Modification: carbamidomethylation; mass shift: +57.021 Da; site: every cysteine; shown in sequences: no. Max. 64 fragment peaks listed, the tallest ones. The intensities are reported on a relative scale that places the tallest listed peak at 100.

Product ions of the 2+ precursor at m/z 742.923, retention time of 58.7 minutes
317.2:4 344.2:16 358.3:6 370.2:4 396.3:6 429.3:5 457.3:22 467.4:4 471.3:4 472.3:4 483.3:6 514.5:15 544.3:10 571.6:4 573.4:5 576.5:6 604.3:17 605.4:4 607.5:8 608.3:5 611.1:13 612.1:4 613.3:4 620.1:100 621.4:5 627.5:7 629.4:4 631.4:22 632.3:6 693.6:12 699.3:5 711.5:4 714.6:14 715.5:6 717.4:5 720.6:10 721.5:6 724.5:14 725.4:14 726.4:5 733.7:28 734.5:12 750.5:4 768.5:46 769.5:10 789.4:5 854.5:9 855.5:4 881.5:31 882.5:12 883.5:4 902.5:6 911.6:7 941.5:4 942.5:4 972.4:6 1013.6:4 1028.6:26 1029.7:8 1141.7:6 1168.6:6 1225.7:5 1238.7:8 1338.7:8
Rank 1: [+42.0106]-GFPLFLHSNLGLK, fairly confident
Formula: C72H109N17O17; Explained intensity: 67%; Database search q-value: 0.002; Measured neutral mass: 1483.831 Da; Stretches of unproven order: N9-L10
Peak assignments:
* 317.2 = y3
* 544.3 = y5
* 631.4 = y6
* 768.5 = y7
* 881.5 = y8
* 1028.6 = y9
* 1141.7 = y10
* 1238.7 = y11
* 620.1 = y11^2
* 693.6 = y12^2
* 344.2 = b3
* 457.3 = b4
* 604.3 = b5
* 717.4 = b6
* 854.5 = b7
* 941.5 = b8
* 1168.6 = b10
* 1225.7 = b11
* 1338.7 = b12
* 750.5 = y7-H2O
* 611.1 = y11-H2O^2
* 699.3 = b6-H2O
* 429.3 = a4
* 733.7 = p-H2O^2
* 605.4 = b5 isotope
* 632.3 = y6 isotope
* 769.5 = y7 isotope
* 855.5 = b7 isotope
* 882.5 = y8 isotope
* 1029.7 = y9 isotope

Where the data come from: Sample conditions: run type: standard; material: synthetic tryptic peptide pool. These are CID spectra acquired on Orbitrap Fusion ETD. Fragment masses are of low resolution, good to about 0.5 m/z. The peptides are synthetic standards.